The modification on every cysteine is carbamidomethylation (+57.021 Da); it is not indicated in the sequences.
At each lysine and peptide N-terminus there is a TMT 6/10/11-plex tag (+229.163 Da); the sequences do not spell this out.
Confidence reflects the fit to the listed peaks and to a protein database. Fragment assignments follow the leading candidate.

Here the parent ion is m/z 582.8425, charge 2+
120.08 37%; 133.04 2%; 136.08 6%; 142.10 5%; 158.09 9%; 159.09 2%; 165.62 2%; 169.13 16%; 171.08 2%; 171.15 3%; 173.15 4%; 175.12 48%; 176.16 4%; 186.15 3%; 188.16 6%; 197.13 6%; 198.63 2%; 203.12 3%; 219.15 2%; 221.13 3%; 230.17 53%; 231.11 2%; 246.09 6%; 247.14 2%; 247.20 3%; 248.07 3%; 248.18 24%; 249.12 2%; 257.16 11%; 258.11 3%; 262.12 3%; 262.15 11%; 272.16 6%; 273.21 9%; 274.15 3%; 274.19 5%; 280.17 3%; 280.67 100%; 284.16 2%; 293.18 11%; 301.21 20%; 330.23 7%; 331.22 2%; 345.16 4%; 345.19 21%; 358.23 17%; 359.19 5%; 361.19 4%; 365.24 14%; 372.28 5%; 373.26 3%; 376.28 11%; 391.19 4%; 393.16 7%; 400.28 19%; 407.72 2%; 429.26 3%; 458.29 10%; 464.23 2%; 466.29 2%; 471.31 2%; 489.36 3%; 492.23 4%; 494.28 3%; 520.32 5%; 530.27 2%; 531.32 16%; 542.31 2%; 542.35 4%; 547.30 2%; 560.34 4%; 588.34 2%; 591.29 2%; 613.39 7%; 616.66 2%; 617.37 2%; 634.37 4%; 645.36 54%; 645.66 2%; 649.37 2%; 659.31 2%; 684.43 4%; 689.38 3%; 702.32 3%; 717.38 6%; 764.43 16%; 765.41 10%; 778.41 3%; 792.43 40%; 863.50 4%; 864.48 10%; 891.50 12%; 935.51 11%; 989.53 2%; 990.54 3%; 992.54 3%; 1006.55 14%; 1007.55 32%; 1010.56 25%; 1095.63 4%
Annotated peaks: 175.12: y1 +R, 274.19: y2 +V, 373.26: y3 +V, 520.32: y4 +F, 634.37: y5 +N, 765.41: y6 +M, 864.48: y7 +V, 301.21: b1 +A, 400.28: b2 +V, 531.32: b3 +M, 645.36: b4 +N, 792.43: b5 +F, 891.50: b6 +V, 158.09: y1-NH3, 257.16: y2-NH3, 273.21: a1, 372.28: a2, 617.37: a4, 764.43: a5, 863.50: a6, 345.16: internal VMN, 361.19: internal NFV, 393.16: internal MNF, 492.23: internal VMNF, 120.08: Imm-F, 230.17: intact tag
Assignment: AVMNFVVR [99%]
Monoisotopic mass: 1163.6688 Da
Share of listed intensity explained: 45%
Cleavages seen: 7 of 7
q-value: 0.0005
Protein: Multifunctional procollagen lysine hydroxylase and glycosyltransferase LH3 (PLOD3, O60568)
Position in protein: 648-655

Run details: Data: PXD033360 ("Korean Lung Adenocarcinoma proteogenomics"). organism=Homo sapiens. Protease for the digest: trypsin. MS2 spectra: HCD, acquired on Q Exactive.